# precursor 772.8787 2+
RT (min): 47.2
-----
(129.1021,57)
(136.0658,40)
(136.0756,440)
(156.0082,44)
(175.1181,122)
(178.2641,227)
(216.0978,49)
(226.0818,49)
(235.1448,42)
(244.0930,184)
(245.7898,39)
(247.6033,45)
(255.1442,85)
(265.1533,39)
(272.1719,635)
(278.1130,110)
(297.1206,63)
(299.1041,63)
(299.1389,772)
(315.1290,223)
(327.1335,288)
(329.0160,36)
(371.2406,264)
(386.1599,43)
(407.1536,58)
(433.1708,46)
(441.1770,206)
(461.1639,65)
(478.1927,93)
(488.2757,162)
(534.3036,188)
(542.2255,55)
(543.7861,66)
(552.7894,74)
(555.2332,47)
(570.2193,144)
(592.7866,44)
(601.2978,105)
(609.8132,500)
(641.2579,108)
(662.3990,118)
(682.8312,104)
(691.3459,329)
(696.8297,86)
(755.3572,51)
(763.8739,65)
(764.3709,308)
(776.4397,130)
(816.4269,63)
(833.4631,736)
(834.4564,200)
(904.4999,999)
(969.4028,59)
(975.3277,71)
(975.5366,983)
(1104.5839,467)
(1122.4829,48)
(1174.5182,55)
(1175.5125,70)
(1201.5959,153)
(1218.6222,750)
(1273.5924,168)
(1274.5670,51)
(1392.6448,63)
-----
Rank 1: YYNEAAGNKYVPR
Assignment confidence: 99%
Intensity explained: 87%
Cleavages seen: 12 of 12
From protein: Tubulin beta-2A chain (Tubb2a, Q7TMM9)
Location: 50-62
Neutral mass: 1543.743 Da
Residues the ladder does not order: none
Peak annotations:
| m/z | ion |
|---|---|
| 175.12 | y1 |
| 272.17 | y2 |
| 371.24 | y3 |
| 534.30 | y4 |
| 662.40 | y5 |
| 776.44 | y6 |
| 833.46 | y7 |
| 904.50 | y8 |
| 975.54 | y9 |
| 488.28 | y9++ |
| 1104.58 | y10 |
| 552.79 | y10++ |
| 1218.62 | y11 |
| 609.81 | y11++ |
| 691.35 | y12++ |
| 327.13 | b2 |
| 441.18 | b3 |
| 570.22 | b4 |
| 641.26 | b5 |
| 1174.52 | b10 |
| 1273.59 | b11 |
| 255.14 | y2-NH3 |
| 543.79 | y10-H2O++ |
| 1201.60 | y11-NH3 |
| 601.30 | y11-NH3++ |
| 682.83 | y12-NH3++ |
| 299.14 | a2 |
| 542.23 | a4 |
| 763.87 | precursor-H2O++ |
| 764.37 | precursor-NH3++ |
| 216.10 | int NE-CO |
| 226.08 | int NE-H2O |
| 244.09 | int NE |
| 278.11 | int YN |
| 297.12 | int NEA-H2O |
| 315.13 | int NEA |
| 407.15 | int YNE |
| 478.19 | int YNEA |
| 136.08 | immonium Y |
| 1175.51 | b10 isotope |

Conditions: Sample organism: Mus musculus. Conditions of this sample: material: brain; time: adult; extract: 80S ribosome (monosome) proteins. Proteins were subjected to digestion with trypsin. The spectra come from Orbitrap Fusion Lumos, and fragmentation was by HCD.